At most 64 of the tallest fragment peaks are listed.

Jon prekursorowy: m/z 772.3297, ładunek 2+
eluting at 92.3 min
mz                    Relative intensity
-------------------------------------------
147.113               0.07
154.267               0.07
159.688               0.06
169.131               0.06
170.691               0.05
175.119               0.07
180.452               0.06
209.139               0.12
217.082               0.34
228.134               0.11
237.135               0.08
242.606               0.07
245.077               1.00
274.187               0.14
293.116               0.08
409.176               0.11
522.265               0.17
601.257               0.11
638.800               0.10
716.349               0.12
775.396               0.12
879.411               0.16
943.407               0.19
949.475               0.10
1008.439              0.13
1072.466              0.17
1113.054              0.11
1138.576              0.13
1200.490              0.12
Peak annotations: 147.11 y1; 409.18 y3; 522.27 y4; 943.41 y7; 1072.47 y8; 1200.49 y9; 245.08 b2; 601.26 b5; 716.35 y6-CH4SO; 879.41 y7-CH4SO; 217.08 a2; 228.13 internal-VQ; 293.12 internal-EY
Peptide call: DEVQEYEELM[+15.9949]DK [0.99]
Mods: oxidation on M10; Share of listed intensity explained: 65%; Backbone bonds with an ion: 7 of 11; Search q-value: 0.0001; Organism: Bdellovibrio bacteriovorus; Measured neutral mass: 1542.645 Da; Order taken from the database: D1-E2, Y6-E8, M10-D11

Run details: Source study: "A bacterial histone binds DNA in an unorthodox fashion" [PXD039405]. Sample conditions: organism: Bdellovibrio bacteriovorus; material: cells; extract: whole cell extract; method: Q Exactive, HCD, 120 min gradient. Digestion was done with trypsin. The fragmentation method was HCD.